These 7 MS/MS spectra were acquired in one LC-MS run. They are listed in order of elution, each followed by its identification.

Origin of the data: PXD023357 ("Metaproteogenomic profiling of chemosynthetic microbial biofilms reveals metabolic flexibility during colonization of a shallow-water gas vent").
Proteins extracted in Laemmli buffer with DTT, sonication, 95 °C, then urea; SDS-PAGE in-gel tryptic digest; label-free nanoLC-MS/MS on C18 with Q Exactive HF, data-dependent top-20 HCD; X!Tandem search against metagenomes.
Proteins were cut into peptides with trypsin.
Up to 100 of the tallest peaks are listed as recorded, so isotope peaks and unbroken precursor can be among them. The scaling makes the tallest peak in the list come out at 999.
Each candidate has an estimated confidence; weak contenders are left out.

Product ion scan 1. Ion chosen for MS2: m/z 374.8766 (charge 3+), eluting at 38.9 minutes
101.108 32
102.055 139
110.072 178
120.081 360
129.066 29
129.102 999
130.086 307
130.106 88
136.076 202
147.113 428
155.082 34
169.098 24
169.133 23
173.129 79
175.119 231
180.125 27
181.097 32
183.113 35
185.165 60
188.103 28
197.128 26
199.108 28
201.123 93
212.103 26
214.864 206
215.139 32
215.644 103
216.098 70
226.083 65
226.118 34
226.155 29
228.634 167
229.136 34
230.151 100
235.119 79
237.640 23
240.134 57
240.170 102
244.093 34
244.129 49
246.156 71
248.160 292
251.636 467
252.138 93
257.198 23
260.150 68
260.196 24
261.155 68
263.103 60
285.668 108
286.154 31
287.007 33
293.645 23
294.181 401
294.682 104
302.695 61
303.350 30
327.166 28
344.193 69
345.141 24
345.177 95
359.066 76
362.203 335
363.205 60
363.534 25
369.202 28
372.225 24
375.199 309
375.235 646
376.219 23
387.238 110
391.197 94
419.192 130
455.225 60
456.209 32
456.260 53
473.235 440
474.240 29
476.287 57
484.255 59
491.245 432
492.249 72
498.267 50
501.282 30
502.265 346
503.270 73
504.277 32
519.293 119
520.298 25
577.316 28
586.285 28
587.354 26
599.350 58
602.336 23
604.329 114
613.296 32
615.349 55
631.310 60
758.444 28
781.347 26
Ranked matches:
1) KKFDLENTK [0.99]
Formula: C50H83N13O16
Measured neutral mass: 1121.608 Da
Explained peaks:
a_1: 101.108
E immonium: 102.055
F immonium: 120.081
b_2(2+): 129.102
y_1-17: 130.086
y_1: 147.113
internal-NT-28: 188.103
internal-NT: 216.098
internal-EN-18: 226.083
y_2-18: 230.151
b_2-17: 240.170
internal-EN: 244.093
y_2: 248.160
b_4-17(2+): 251.636
b_4-17(2+) 13C: 252.138
b_2: 257.198
b_4(2+): 260.150
internal-FD: 263.103
y_3-18: 344.193
internal-ENT: 345.141
y_3-17: 345.177
y_3: 362.203
y_3 13C: 363.205
parent-17(3+): 369.202
b_3-17: 387.238
internal-KFD: 391.197
y_4-18: 473.235
y_4-18 13C: 474.240
y_4: 491.245
y_4 13C: 492.249
b_4-18: 501.282
b_4-17: 502.265
b_4-17 13C: 503.270
internal-KFDL: 504.277
b_4: 519.293
b_4 13C: 520.298
y_5: 604.329
b_5-17: 615.349

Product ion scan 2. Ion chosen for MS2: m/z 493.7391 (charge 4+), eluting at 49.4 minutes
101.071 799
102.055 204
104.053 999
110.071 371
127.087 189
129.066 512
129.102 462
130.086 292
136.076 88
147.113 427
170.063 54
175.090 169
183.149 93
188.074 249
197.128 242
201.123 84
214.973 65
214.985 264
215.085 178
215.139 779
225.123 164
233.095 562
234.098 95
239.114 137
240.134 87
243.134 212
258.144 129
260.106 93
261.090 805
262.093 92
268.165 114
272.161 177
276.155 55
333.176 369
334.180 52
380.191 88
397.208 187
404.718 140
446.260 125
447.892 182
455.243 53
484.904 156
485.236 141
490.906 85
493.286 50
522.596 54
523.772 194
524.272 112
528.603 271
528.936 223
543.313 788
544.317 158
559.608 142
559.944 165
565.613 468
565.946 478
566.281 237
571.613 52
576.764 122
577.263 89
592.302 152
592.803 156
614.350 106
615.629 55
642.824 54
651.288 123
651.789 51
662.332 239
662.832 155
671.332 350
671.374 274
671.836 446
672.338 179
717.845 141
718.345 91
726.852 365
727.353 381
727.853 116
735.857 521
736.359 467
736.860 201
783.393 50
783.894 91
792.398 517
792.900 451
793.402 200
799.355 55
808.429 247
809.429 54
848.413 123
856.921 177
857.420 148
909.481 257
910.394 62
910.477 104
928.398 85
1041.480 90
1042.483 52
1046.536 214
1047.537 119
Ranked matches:
1) GAMELEGTHHTHGAPLGEK [0.99]
Formula: C83H130N26O28S
Measured neutral mass: 1970.927 Da
Explained peaks:
a_2: 101.071
E immonium: 102.055
M immonium: 104.053
H immonium: 110.071
b_2: 129.066
y_1-18: 129.102
y_1-17: 130.086
y_1: 147.113
internal-EL-28: 215.139
internal-EL-18: 225.123
internal-ME-28: 233.095
internal-ME-28 13C: 234.098
internal-TH: 239.114
internal-EL: 243.134
y_2-18: 258.144
b_3: 260.106
internal-ME: 261.090
internal-ME 13C: 262.093
internal-PLG: 268.165
y_5(2+): 272.161
y_2: 276.155
y_3: 333.176
y_3 13C: 334.180
internal-PLGE: 397.208
y_8(2+): 404.718
y_4: 446.260
y_13(3+): 447.892
y_9(2+): 455.243
y_14(3+): 490.906
y_10(2+): 523.772
y_10(2+) 13C: 524.272
y_15(3+): 528.603
y_15(3+) 13C: 528.936
y_5: 543.313
y_5 13C: 544.317
y_16(3+): 571.613
y_11(2+): 592.302
y_11(2+) 13C: 592.803
y_6: 614.350
y_12(2+): 642.824
b_12(2+): 651.288
b_12(2+) 13C: 651.789
y_13-18(2+): 662.332
y_13-18(2+) 13C: 662.832
y_13(2+): 671.332
y_7: 671.374
y_13(2+) 13C: 671.836
y_13(2+) 13C2: 672.338
y_14-18(2+): 726.852
y_14-18(2+) 13C: 727.353
y_14-18(2+) 13C2: 727.853
y_14(2+): 735.857
y_14(2+) 13C: 736.359
y_14(2+) 13C2: 736.860
y_15-18(2+): 783.393
y_15-18(2+) 13C: 783.894
y_15(2+): 792.398
y_15(2+) 13C: 792.900
y_15(2+) 13C2: 793.402
y_8: 808.429
y_8 13C: 809.429
y_16-17(2+): 848.413
y_16(2+): 856.921
y_16(2+) 13C: 857.420
y_9: 909.481
y_9 13C: 910.477
y_10: 1046.536
y_10 13C: 1047.537

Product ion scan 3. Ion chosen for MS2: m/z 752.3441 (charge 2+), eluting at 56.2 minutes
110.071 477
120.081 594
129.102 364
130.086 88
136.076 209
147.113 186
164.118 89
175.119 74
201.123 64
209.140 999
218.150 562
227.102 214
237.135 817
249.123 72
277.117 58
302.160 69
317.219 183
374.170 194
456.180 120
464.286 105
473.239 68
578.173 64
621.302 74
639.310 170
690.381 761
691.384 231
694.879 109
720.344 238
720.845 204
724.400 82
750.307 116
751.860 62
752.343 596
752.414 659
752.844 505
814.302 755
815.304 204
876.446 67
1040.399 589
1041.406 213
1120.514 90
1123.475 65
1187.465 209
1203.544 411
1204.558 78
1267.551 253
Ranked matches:
1) HVM[Oxidation]EDADPEFVAK [0.99]
Formula: C65H98N16O23S
Measured neutral mass: 1502.674 Da
Explained peaks:
H immonium: 110.071
F immonium: 120.081
y_1-18: 129.102
y_1-17: 130.086
y_1: 147.113
y_2-17: 201.123
a_2: 209.140
y_2: 218.150
internal-PE: 227.102
b_2: 237.135
internal-EF-28: 249.123
internal-EF: 277.117
y_3: 317.219
internal-PEF: 374.170
b_8(2+): 456.180
y_4: 464.286
internal-PEFV: 473.239
y_6: 690.381
y_6 13C: 691.384
parent-64(2+): 720.344
parent-64(2+) 13C: 720.845
b_7-64: 750.307
parent(2+): 752.343
parent(2+) 13C: 752.844
b_7: 814.302
b_7 13C: 815.304
y_8: 876.446
b_9: 1040.399
b_9 13C: 1041.406
y_10: 1120.514
b_10-64: 1123.475
b_10: 1187.465
y_11-64: 1203.544
y_11: 1267.551

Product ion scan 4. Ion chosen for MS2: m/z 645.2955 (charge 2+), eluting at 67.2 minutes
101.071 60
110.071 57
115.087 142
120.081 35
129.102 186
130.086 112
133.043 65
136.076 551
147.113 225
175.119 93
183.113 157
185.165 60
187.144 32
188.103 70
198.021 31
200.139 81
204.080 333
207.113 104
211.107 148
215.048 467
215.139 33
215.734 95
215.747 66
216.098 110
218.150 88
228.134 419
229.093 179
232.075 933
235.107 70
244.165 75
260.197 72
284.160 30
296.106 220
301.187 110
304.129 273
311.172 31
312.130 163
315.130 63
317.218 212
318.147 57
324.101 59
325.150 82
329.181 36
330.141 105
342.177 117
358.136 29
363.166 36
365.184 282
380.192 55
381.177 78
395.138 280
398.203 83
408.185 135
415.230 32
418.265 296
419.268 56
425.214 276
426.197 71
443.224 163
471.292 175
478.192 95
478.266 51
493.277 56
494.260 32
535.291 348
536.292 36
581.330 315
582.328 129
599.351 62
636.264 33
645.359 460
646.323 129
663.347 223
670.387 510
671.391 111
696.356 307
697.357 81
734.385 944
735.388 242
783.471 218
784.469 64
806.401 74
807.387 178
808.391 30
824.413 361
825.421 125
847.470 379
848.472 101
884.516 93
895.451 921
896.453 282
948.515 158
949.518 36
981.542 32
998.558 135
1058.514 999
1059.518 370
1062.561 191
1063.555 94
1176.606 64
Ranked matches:
1) AC[Carbamidomethyl]YAQDYTGLK [0.99]
Formula: C56H84N14O19S
Measured neutral mass: 1288.576 Da
Explained peaks:
Q immonium: 101.071
y_1-18: 129.102
y_1-17: 130.086
C(cam) immonium: 133.043
Y immonium: 136.076
y_1: 147.113
a_2: 204.080
b_2: 232.075
y_2: 260.197
internal-AQD: 315.130
y_3: 317.218
internal-YAQ: 363.166
b_3: 395.138
y_4: 418.265
y_4 13C: 419.268
internal-YAQD: 478.192
y_5: 581.330
y_5 13C: 582.328
y_6: 696.356
y_6 13C: 697.357
y_7-18: 806.401
y_7-17: 807.387
y_7-17 13C: 808.391
y_7: 824.413
y_7 13C: 825.421
y_8: 895.451
y_8 13C: 896.453
y_9: 1058.514
y_9 13C: 1059.518
Probable second peptide in the scan: INNTIAQGIM[Oxidation]AK, 2+, precursor 645.35. Ions: y_2 218.150, b_2 228.134, b_3 342.177, y_3 365.184, b_4 443.224, y_4 478.266, y_5 535.291, y_6 663.347, y_7 734.385, y_8 847.470, y_9 948.515, y_10 1062.561, y_11 1176.606

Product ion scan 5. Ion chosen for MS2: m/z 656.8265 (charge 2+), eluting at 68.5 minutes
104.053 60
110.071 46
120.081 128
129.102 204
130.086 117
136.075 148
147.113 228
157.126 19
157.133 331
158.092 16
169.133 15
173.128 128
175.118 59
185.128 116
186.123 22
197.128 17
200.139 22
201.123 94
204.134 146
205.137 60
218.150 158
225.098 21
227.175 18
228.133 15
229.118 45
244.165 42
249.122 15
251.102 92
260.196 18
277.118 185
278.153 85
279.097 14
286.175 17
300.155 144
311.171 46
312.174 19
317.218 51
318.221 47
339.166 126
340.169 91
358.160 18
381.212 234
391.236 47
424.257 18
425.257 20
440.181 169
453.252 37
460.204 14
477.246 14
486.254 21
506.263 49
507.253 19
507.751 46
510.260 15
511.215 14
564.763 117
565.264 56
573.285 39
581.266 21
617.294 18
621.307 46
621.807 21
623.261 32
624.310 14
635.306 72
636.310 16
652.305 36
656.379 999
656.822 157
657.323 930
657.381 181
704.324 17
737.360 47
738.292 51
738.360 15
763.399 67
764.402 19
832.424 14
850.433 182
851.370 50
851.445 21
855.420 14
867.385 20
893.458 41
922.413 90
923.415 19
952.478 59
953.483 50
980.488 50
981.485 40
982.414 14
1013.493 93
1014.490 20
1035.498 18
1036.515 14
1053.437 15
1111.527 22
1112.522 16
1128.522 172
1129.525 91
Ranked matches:
1) ALDYSKEDIMK [0.99]
Formula: C57H93N13O20S
Measured neutral mass: 1311.638 Da
Explained peaks:
M immonium: 104.053
y_1-18: 129.102
y_1-17: 130.086
Y immonium: 136.075
y_1: 147.113
a_2: 157.133
b_2: 185.128
internal-LD-28: 201.123
internal-LD: 229.118
internal-YS: 251.102
y_2: 278.153
internal-DY: 279.097
b_3: 300.155
internal-EDI: 358.160
y_3: 391.236
internal-SKED: 460.204
internal-KEDI: 486.254
y_4: 506.263
y_8(2+): 507.253
y_9(2+): 564.763
y_9(2+) 13C: 565.264
y_5-18: 617.294
y_10(2+): 621.307
y_10(2+) 13C: 621.807
y_5: 635.306
y_5 13C: 636.310
parent(2+): 656.822
y_6: 763.399
y_6 13C: 764.402
y_7-18: 832.424
y_7: 850.433
b_8: 922.413
b_8 13C: 923.415
y_8: 1013.493
y_8 13C: 1014.490
b_9: 1035.498
y_9: 1128.522
y_9 13C: 1129.525

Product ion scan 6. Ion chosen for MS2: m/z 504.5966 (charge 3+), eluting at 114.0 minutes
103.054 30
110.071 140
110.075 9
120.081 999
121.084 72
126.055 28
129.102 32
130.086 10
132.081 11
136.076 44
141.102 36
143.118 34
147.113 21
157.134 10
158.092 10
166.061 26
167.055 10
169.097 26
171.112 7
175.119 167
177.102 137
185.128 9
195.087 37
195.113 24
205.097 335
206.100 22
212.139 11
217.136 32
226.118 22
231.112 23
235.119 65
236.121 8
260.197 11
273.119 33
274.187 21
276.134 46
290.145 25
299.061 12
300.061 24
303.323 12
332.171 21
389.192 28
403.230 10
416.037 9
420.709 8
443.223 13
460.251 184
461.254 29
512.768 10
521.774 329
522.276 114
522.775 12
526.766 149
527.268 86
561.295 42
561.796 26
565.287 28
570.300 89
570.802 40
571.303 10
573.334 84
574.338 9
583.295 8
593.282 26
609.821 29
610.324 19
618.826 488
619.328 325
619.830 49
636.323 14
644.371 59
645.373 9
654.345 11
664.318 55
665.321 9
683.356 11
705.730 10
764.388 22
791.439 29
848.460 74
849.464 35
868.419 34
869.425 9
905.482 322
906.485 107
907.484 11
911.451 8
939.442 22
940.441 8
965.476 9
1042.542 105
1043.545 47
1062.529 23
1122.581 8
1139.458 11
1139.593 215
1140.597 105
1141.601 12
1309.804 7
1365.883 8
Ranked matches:
1) FGAPPHGGFALGLDR [0.99]
Formula: C70H102N20O18
Measured neutral mass: 1510.768 Da
Explained peaks:
H immonium: 110.071
F immonium: 120.081
F immonium 13C: 121.084
internal-AP-28: 141.102
internal-LG-28: 143.118
internal-AL-28: 157.134
y_1-17: 158.092
internal-AP: 169.097
internal-LG: 171.112
y_1: 175.119
a_2: 177.102
internal-AL: 185.128
internal-HG: 195.087
internal-PP: 195.113
b_2: 205.097
b_2 13C: 206.100
internal-GAP: 226.118
internal-PH: 235.119
internal-PH 13C: 236.121
y_2-17: 273.119
b_3: 276.134
y_2: 290.145
internal-PPH: 332.171
internal-PPHG: 389.192
y_3: 403.230
y_4-17: 443.223
y_4: 460.251
y_4 13C: 461.254
y_10-18(2+): 512.768
y_10(2+): 521.774
y_10(2+) 13C: 522.276
y_10(2+) 13C2: 522.775
b_11(2+): 526.766
b_11(2+) 13C: 527.268
y_11-18(2+): 561.295
y_11-18(2+) 13C: 561.796
y_11(2+): 570.300
y_11(2+) 13C: 570.802
y_11(2+) 13C2: 571.303
y_5: 573.334
y_5 13C: 574.338
internal-PPHGGF: 593.282
y_12-18(2+): 609.821
y_12-18(2+) 13C: 610.324
y_12(2+): 618.826
y_12(2+) 13C: 619.328
y_12(2+) 13C2: 619.830
a_7: 636.323
y_6: 644.371
y_6 13C: 645.373
y_13(2+): 654.345
b_7: 664.318
b_7 13C: 665.321
y_7: 791.439
y_8: 848.460
y_8 13C: 849.464
y_9: 905.482
y_9 13C: 906.485
y_9 13C2: 907.484
a_10: 911.451
b_10: 939.442
b_10 13C: 940.441
y_10: 1042.542
y_10 13C: 1043.545
y_11: 1139.593
y_11 13C: 1140.597
y_11 13C2: 1141.601

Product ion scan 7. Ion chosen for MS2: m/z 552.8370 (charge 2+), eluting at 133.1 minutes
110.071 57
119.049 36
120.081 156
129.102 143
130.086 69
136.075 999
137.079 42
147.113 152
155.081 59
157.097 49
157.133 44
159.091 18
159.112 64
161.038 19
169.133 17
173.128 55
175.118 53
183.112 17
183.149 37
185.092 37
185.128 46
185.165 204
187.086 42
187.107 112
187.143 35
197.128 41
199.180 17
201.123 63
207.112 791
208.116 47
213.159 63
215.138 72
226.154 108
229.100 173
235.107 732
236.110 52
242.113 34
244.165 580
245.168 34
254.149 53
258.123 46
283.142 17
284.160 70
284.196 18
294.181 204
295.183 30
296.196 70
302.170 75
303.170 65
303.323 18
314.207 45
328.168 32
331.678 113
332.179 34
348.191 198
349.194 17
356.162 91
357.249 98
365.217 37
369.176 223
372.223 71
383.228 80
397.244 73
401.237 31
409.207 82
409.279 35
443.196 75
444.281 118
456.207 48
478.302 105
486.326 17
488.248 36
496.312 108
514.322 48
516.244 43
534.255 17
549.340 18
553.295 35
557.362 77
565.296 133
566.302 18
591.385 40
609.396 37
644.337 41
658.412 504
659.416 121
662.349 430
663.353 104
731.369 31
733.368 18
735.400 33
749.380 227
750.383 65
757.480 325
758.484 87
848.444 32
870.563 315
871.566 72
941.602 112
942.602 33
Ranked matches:
1) YALVTLSLPK [0.99]
Formula: C53H89N11O14
Measured neutral mass: 1103.659 Da
Explained peaks:
y_1-18: 129.102
y_1-17: 130.086
Y immonium: 136.075
Y immonium 13C: 137.079
y_1: 147.113
internal-AL-28: 157.133
internal-VT-28: 173.128
internal-VT-18: 183.112
internal-AL: 185.128
internal-LV-28: 185.165
internal-TL-28: 187.143
internal-TL-18: 197.128
internal-VT: 201.123
a_2: 207.112
a_2 13C: 208.116
internal-LV: 213.159
internal-TL: 215.138
y_2-18: 226.154
b_2: 235.107
b_2 13C: 236.110
y_2: 244.165
y_2 13C: 245.168
internal-TLS-18: 284.160
internal-ALV: 284.196
internal-LVT-18: 296.196
internal-TLS: 302.170
internal-LVT: 314.207
b_3: 348.191
b_3 13C: 349.194
y_3: 357.249
internal-VTLS: 401.237
y_4: 444.281
y_5: 557.362
y_6: 658.412
y_6 13C: 659.416
y_7: 757.480
y_7 13C: 758.484
y_8: 870.563
y_8 13C: 871.566
y_9: 941.602
y_9 13C: 942.602